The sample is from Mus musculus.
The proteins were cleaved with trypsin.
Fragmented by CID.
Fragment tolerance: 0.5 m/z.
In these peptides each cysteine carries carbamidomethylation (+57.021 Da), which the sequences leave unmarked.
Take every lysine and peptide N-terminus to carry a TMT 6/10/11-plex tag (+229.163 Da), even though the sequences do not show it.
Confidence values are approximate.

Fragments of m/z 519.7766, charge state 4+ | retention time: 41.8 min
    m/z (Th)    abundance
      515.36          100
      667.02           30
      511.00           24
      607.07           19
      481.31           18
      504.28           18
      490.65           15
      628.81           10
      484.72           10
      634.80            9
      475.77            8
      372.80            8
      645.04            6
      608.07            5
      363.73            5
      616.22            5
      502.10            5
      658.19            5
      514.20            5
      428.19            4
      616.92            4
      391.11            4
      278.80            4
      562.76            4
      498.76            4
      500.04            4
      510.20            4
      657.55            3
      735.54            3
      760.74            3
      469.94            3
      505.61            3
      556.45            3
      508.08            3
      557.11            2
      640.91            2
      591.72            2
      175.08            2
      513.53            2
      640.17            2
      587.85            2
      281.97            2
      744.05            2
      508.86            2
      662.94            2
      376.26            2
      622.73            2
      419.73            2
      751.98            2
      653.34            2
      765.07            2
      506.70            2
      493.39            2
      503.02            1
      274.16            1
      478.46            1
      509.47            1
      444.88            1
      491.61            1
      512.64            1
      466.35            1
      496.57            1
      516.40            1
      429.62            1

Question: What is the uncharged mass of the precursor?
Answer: That works out to 2075.077 Da: (m/z − 1.00728) × 4.

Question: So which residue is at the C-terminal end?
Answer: The residue is arginine (R).

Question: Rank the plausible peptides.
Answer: GLRPVFQFGTHSESER
Match probability: 0.99

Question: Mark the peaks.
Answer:
y1 175.08
y3 391.11
b11+++ 490.65
parent-H2O++++ 515.36
b3 556.45
b8++ 587.85
y5 607.07
y5 iso1 608.07
b15+++ 634.80
b10++ 667.02